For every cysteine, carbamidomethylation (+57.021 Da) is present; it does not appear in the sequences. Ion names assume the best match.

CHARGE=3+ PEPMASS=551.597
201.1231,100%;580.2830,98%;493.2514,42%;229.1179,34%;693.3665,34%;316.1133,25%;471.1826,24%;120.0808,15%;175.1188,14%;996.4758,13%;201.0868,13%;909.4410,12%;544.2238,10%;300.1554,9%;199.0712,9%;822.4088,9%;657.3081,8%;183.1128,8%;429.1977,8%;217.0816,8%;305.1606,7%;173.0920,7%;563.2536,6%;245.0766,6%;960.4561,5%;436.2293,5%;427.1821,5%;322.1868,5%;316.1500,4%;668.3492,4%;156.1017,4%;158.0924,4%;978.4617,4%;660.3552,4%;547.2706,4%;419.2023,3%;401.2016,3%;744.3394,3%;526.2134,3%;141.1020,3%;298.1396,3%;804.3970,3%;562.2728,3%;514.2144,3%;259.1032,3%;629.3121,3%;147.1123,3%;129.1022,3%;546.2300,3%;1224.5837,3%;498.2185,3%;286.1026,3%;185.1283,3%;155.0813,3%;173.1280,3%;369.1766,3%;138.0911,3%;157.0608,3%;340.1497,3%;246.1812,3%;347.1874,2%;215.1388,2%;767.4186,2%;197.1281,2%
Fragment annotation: 175.1188 (y1 +R) | 322.1868 (y2 +F) | 436.2293 (y3 +N) | 493.2514 (y4 +G) | 580.2830 (y5 +S) | 693.3665 (y6 +L) | 347.1874 (y6²⁺) | 822.4088 (y7 +E) | 909.4410 (y8 +S) | 996.4758 (y9 +S) | 1224.5837 (y11 +DL) | 229.1179 (b2 +DL) | 300.1554 (b3 +A) | 429.1977 (b4 +E) | 544.2238 (b5 +D) | 657.3081 (b6 +L) | 744.3394 (b7 +S) | 158.0924 (y1-NH3) | 305.1606 (y2-NH3) | 419.2023 (y3-NH3) | 562.2728 (y5-H2O) | 563.2536 (y5-NH3) | 804.3970 (y7-H2O) | 978.4617 (y9-H2O) | 526.2134 (b5-H2O) | 201.1231 (a2) | 401.2016 (a4) | 629.3121 (a6) | 173.0920 (internal-AE-CO) | 185.1283 (internal-LA) | 199.0712 (internal-SE-H2O) | 201.0868 (internal-AE) | 217.0816 (internal-SE) | 245.0766 (internal-ED) | 259.1032 (internal-SGN) | 298.1396 (internal-DLS-H2O) | 316.1133 (internal-AED) | 316.1500 (internal-DLS) | 120.0808 (imm. F)
Best hit: DLAEDLSSELSGNFR, probability 0.99
PTMs: none
Chemical formula: C69H109N19O28
Intensity explained: 84%
Precursor neutral mass: 1651.769 Da
Residues the ladder does not order: D1-L2

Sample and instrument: Biological source: Dicentrarchus labrax. Recorded for this sample: material: liver; time: 85 days of feeding. The digesting enzyme was trypsin. Spectra from Q Exactive.